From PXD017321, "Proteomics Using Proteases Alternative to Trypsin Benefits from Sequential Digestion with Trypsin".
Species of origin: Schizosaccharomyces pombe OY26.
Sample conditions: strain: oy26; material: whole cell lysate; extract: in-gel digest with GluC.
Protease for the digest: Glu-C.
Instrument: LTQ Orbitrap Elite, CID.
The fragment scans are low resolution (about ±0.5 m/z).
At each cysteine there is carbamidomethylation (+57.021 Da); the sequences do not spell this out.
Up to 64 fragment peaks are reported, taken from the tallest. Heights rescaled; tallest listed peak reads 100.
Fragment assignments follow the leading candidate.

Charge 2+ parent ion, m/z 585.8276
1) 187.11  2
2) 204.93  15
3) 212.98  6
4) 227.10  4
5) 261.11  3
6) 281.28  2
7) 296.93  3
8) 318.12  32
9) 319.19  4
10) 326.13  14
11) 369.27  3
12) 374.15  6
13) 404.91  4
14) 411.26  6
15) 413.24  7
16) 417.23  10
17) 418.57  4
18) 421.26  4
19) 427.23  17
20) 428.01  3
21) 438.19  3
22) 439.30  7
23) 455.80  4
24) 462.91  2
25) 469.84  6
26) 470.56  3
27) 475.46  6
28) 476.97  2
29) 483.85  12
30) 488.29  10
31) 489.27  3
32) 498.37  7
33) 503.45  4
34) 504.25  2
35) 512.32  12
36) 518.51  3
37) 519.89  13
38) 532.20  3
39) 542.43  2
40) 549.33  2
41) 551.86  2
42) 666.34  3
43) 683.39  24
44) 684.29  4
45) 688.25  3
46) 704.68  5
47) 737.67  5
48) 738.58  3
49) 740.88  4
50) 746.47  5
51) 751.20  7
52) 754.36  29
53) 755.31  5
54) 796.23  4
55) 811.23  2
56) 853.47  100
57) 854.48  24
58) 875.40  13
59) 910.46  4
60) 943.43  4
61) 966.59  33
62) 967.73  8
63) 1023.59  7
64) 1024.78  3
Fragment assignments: [(187.11, "y2-18"), (204.93, "y2"), (318.12, "y3"), (326.13, "b3-17"), (417.23, "y4"), (427.23, "b8^2"), (483.85, "b9^2"), (488.29, "y5"), (489.27, "y5 M+1"), (512.32, "b10^2"), (519.89, "y10-18^2"), (666.34, "b6-17"), (683.39, "b6"), (684.29, "b6 M+1"), (754.36, "b7"), (755.31, "b7 M+1"), (853.47, "b8"), (854.48, "b8 M+1"), (943.43, "y9"), (966.59, "b9"), (967.73, "b9 M+1"), (1023.59, "b10"), (1024.78, "b10 M+1")]
Best candidate: NLDRALAVLGE - 99%
Mods: none | Calculated monoisotopic mass: 1169.6404 Da | Error: +0.2 ppm | Share of listed intensity explained: 69% | Bonds covered: 6 of 10 | Species: Schizosaccharomyces pombe | Precursor neutral mass: 1169.641 Da